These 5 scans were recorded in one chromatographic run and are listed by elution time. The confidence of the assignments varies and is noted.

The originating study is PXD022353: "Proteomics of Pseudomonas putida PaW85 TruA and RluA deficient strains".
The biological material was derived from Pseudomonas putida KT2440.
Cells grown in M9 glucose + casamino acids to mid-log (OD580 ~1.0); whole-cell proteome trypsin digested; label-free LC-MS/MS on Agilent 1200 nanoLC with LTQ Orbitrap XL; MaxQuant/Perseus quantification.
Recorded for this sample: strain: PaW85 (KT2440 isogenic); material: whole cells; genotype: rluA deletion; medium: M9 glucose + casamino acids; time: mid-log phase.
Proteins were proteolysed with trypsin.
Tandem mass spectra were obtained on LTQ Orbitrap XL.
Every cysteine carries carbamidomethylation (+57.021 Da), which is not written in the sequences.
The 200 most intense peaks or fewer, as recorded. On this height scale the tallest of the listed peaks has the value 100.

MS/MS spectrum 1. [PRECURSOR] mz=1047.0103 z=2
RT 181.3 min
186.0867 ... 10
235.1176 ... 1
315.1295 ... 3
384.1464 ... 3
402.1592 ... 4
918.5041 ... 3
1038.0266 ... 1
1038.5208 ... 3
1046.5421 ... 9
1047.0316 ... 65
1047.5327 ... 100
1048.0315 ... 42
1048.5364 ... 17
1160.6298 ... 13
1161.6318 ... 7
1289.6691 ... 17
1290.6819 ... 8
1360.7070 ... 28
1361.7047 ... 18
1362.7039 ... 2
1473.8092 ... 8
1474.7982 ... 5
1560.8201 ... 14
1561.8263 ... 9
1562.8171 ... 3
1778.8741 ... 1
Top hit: NAESMSLAEIEN[Ammonia-loss]GIATFGKK, 25%; else another sequence or form, 75%
Annotated peaks: y9+ (918.5041), y11+ (1160.6298), y12+ (1289.6691), y13+ (1360.7070), y15+ (1560.8201), y17+ (1778.8741), b2+ (186.0867), b3+ (315.1295), b4+ (402.1592), b4-H2O+ (384.1464), y11+ 13C (1161.6318), y12+ 13C (1290.6819), y13+ 13C (1361.7047), y13+ 13C2 (1362.7039), y15+ 13C (1561.8263), y15+ 13C2 (1562.8171)

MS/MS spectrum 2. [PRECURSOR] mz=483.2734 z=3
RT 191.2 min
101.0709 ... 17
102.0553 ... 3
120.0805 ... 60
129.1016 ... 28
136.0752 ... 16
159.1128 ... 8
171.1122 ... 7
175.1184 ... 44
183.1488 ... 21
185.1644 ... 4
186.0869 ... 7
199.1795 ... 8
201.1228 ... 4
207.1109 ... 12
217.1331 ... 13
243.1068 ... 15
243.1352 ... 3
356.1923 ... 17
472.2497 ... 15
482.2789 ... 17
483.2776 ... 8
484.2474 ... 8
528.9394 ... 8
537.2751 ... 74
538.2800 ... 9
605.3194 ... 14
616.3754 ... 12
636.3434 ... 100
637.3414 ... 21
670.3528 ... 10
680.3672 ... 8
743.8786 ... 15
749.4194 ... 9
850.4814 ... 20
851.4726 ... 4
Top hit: LGGQLQTLVSQFR isolated at M+1, 99%
Annotated peaks: y1+ (175.1184), y4+ (537.2751), y5+ (636.3434), y6+ (749.4194), y7+ (850.4814), b2+ (171.1122), b4+ (356.1923), b7-H2O+ (680.3672), int(GQ) (186.0869), int(GGQ) (243.1068), imm. Q (101.0709), imm. F (120.0805), y4+ 13C (538.2800), y5+ 13C (637.3414)

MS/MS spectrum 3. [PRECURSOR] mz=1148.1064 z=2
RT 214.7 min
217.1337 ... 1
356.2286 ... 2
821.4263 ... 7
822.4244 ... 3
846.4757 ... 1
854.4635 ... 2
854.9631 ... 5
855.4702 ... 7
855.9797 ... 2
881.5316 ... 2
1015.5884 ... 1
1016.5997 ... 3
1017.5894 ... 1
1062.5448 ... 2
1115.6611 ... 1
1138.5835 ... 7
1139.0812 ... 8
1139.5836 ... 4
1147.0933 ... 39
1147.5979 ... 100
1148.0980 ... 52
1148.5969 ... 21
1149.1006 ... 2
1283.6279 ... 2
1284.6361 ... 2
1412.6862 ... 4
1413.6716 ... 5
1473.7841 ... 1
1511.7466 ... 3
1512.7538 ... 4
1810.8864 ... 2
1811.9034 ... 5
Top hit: GLGGVVGNKVESFLDQGIQGYR isolated at M+2, 55%; else another sequence or form, 45%
Annotated peaks: y7+ (821.4263), y11+ (1283.6279), y12+ (1412.6862), y13+ (1511.7466), y16+ (1810.8864), b10+ (881.5316), precursor-NH3++ (1138.5835), precursor++ (1147.0933), y7+ 13C (822.4244), precursor-NH3++ 13C (1139.0812), precursor-NH3++ 13C2 (1139.5836), precursor++ 13C (1147.5979), precursor++ 13C2 (1148.0980), precursor++ 13C3 (1148.5969), y11+ 13C (1284.6361), y13+ 13C (1512.7538), y16+ 13C (1811.9034)

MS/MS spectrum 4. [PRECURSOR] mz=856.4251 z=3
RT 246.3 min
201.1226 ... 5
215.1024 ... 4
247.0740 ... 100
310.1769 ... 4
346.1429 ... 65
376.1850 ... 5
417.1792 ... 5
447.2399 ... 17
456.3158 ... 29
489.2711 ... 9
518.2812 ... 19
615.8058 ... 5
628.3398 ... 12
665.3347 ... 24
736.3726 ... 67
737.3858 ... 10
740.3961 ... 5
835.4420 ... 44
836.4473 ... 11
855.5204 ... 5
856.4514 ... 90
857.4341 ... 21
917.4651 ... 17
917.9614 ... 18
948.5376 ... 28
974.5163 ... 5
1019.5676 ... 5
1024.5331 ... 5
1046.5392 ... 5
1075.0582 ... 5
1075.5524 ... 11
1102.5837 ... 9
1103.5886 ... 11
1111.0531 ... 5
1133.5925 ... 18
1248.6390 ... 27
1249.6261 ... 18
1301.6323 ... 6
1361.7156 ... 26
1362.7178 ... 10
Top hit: MDVATTISQQELDNALVAFAHYK isolated at M+2, 99%
Annotated peaks: y2+ (310.1769), y3+ (447.2399), y4+ (518.2812), y5+ (665.3347), y6+ (736.3726), y7+ (835.4420), y8+ (948.5376), y9+ (1019.5676), y10+ (1133.5925), y11+ (1248.6390), y12+ (1361.7156), y16++ (917.4651), y18++ (1024.5331), y19++ (1075.0582), b2+ (247.0740), b3+ (346.1429), b4+ (417.1792), y11-H2O++ (615.8058), y13-NH3++ (737.3858), int(IS) (201.1226), int(DV) (215.1024), y7+ 13C (836.4473), y16++ 13C (917.9614), y19++ 13C (1075.5524), y12+ 13C (1362.7178)

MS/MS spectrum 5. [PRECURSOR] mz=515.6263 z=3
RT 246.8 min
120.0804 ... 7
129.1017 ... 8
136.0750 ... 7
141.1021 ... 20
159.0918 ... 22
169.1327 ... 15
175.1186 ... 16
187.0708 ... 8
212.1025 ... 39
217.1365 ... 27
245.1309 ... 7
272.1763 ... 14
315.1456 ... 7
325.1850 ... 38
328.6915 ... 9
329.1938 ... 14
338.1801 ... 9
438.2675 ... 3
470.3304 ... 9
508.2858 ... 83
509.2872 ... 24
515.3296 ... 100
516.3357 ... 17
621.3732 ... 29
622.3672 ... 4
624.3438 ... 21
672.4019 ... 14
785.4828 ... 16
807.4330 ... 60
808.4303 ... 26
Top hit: LWPNLLGEIGIYR isolated at M+1, 99%
Annotated peaks: y1+ (175.1186), y2+ (338.1801), y4+ (508.2858), y5+ (621.3732), y7+ (807.4330), b5+ (624.3438), a2+ (272.1763), int(GE) (187.0708), int(PN) (212.1025), int(PNL) (325.1850), int(PNLL) (438.2675), imm. Y (136.0750), imm. W (159.0918), y4+ 13C (509.2872), y7+ 13C (808.4303)